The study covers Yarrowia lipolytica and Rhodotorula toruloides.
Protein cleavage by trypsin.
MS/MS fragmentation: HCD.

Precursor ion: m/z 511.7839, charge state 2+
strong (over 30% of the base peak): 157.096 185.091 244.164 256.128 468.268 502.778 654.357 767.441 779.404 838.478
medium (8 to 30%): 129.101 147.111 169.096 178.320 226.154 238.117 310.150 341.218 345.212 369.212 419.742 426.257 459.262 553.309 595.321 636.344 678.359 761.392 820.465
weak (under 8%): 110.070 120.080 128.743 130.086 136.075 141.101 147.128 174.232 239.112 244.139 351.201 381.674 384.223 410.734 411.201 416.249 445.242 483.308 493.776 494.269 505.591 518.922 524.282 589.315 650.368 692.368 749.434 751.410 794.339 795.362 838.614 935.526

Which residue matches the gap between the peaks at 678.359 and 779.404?
The spacing of 101.045 matches threonine (T), whose residue mass is 101.048.

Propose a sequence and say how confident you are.
SPALTHATPK - 0.99

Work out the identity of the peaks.
468.268: y(9)^2+, 838.478: y(8), 654.357: y(6), 502.778: precursor-H2O^2+, 244.164: y(2), 256.128: b(3), 767.441: y(7), 157.096: a(2), 779.404: b(8), 185.091: b(2), 419.742: y(8)^2+, 459.262: y(9)-H2O^2+, 761.392: b(8)-H2O, 341.218: a(4), 553.309: y(5), 369.212: b(4), 238.117: b(3)-H2O, 345.212: y(3), 147.111: y(1), 678.359: b(7), 820.465: y(8)-H2O, 636.344: y(6)-H2O, 129.101: y(1)-H2O, 310.150: int(THA), 226.154: y(2)-H2O, 169.096: int(PA), 416.249: y(4), 749.434: y(7)-H2O, 411.201: int(THAT), 110.070: imm H, 410.734: y(8)-H2O^2+, 141.101: int(PA-CO), 239.112: int(TH), 384.223: y(7)^2+, 935.526: y(9), 751.410: a(8), 351.201: b(4)-H2O, 589.315: b(6)-H2O, 130.086: y(1)-NH3

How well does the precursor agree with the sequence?
Error -2.3 ppm vs. calculated m/z 511.7851.

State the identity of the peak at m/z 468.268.
The signal at m/z 468.268 is annotated y(9)^2+: the last 9 residues (PALTHATPK), charge 2+.

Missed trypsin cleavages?
There are none.

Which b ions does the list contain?
b2, b3, b4, b7 and b8.